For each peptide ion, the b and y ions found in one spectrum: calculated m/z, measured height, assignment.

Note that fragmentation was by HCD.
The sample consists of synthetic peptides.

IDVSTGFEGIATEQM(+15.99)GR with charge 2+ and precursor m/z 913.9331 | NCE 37
175.119 ... 20% [y1]
229.118 ... 100% [b2]
232.140 ... 19% [y2]
328.187 ... 20% [b3]
379.176 ... 12% [y3]
507.234 ... 10% [y4]
636.277 ... 13% [y5]
737.325 ... 21% [y6]
808.362 ... 80% [y7]
921.446 ... 11% [y8]
978.467 ... 48% [y9]
1107.510 ... 38% [y10]
1311.600 ... 23% [y12]

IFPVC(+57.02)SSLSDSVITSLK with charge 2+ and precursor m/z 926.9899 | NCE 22
147.113 ... 1% [y1]
260.197 ... 1% [y2]
261.160 ... 5% [b2]
347.229 ... 2% [y3]
358.213 ... 2% [b3]
448.277 ... 3% [y4]
457.281 ... 2% [b4]
561.361 ... 1% [y5]
617.312 ... 2% [b5]
660.429 ... 1% [y6]
698.853 ... 2% [y13^2+]
704.344 ... 1% [b6]
747.461 ... 1% [y7]
791.376 ... 1% [b7]
796.914 ... 100% [y15^2+]
862.488 ... 2% [y8]
870.448 ... 6% [y16^2+]
904.460 ... 2% [b8]
949.520 ... 5% [y9]
991.492 ... 1% [b9]
1062.604 ... 2% [y10]
1106.519 ... 1% [b10]
1149.636 ... 2% [y11]
1236.668 ... 4% [y12]
1292.619 ... 1% [b12]
1396.699 ... 5% [y13]
1405.703 ... 1% [b13]
1495.767 ... 1% [y14]
1592.820 ... 4% [y15]

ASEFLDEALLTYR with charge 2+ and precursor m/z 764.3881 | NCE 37
159.076 ... 15% [b2]
175.119 ... 23% [y1]
288.119 ... 23% [b3]
338.182 ... 14% [y2]
435.187 ... 7% [b4]
439.230 ... 26% [y3]
548.271 ... 2% [b5]
552.314 ... 28% [y4]
665.398 ... 27% [y5]
736.435 ... 44% [y6]
792.341 ... 1% [b7]
863.378 ... 1% [b8]
865.478 ... 55% [y7]
980.505 ... 100% [y8]
1093.589 ... 59% [y9]
1240.657 ... 27% [y10]
1369.700 ... 4% [y11]
1456.732 ... 1% [y12]

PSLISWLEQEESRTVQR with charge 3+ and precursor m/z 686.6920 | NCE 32
175.119 ... 4% [y1]
185.092 ... 13% [b2]
298.176 ... 17% [b3]
373.717 ... 1% [y6^2+]
411.260 ... 3% [b4]
498.292 ... 1% [b5]
502.760 ... 1% [y8^2+]
566.789 ... 6% [y9^2+]
631.310 ... 6% [y10^2+]
687.852 ... 16% [y11^2+]
746.427 ... 1% [y6]
780.892 ... 25% [y12^2+]
824.408 ... 100% [y13^2+]
880.950 ... 51% [y14^2+]
937.492 ... 34% [y15^2+]
981.008 ... 55% [y16^2+]

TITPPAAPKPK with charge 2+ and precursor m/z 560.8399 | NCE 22
147.113 ... 2% [y1]
215.139 ... 26% [b2]
244.166 ... 2% [y2]
316.187 ... 26% [b3]
354.724 ... 4% [y7^2+]
403.250 ... 100% [y8^2+]
413.239 ... 1% [b4]
453.774 ... 83% [y9^2+]
469.313 ... 2% [y4]
510.316 ... 1% [y10^2+]
540.350 ... 1% [y5]
611.388 ... 1% [y6]
652.366 ... 2% [b7]
708.440 ... 10% [y7]
805.493 ... 45% [y8]
906.541 ... 23% [y9]

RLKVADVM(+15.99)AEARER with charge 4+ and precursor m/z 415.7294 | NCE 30
175.119 ... 25% [y1]
199.647 ... 1% [b3^2+]
249.182 ... 37% [b4^2+]
266.154 ... 100% [y4^2+]
270.192 ... 21% [b2]
284.700 ... 15% [b5^2+]
304.162 ... 4% [y2]
310.513 ... 1% [b8^3+]
326.499 ... 5% [y8^3+]
330.675 ... 4% [y5^2+]
342.214 ... 28% [b6^2+]
366.193 ... 36% [y6^2+]
388.521 ... 2% [y10^3+]
391.748 ... 10% [b7^2+]
398.287 ... 91% [b3]
439.711 ... 54% [y7^2+]
460.263 ... 1% [y3]
464.242 ... 1% [y12^3+]
465.266 ... 4% [b8^2+]
489.245 ... 50% [y8^2+]
495.933 ... 1% [b13^3+]
497.356 ... 16% [b4]
500.784 ... 2% [b9^2+]
501.936 ... 1% [y13^3+]
531.300 ... 3% [y4]
546.759 ... 52% [y9^2+]
565.305 ... 2% [b10^2+]
568.393 ... 10% [b5]
582.277 ... 57% [y10^2+]
600.824 ... 2% [b11^2+]
631.812 ... 5% [y11^2+]
683.420 ... 11% [b6]
695.859 ... 1% [y12^2+]
782.488 ... 1% [b7]